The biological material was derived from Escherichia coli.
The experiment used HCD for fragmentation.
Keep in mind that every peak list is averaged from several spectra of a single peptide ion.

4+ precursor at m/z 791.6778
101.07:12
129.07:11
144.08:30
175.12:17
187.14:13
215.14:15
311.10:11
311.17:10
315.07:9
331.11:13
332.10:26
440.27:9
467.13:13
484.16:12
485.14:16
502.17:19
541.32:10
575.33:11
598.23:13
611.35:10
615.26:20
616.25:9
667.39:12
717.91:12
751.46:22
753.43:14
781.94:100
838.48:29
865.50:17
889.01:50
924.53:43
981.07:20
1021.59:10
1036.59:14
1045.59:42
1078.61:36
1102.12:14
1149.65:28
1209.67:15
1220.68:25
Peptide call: [+43.0058]-QC[+57.0215]STLINTIELATLGATLAAGGVNPLTHKR
Reliability: about even, 50%
Not ruled out: [+43.0058]-QC[+57.0215]STLLNTIELATLGATLAAGGVNPLTHKR (about even, 50%)
Peak identities under the best match:
101.07,immonium Q
129.07,int. GA
144.08,a1
175.12,y1
187.14,int. TL-CO
215.14,int. TL
311.17,int. VNP
315.07,b2-NH3
332.10,b2
440.27,y3
502.17,b4-H2O
541.32,y4
575.33,y11^2
615.26,b5-H2O
616.25,b5-H2O 13C
667.39,y13^2
717.91,y14^2
751.46,y6
753.43,y15^2
781.94,y16^2
838.48,y17^2
865.50,y7
889.01,y18^2
924.53,y19^2
981.07,y20^2
1021.59,y9
1036.59,y21-H2O^2
1045.59,y21^2
1078.61,y10
1102.12,y22^2
1149.65,y11
1209.67,y24^2
1220.68,y12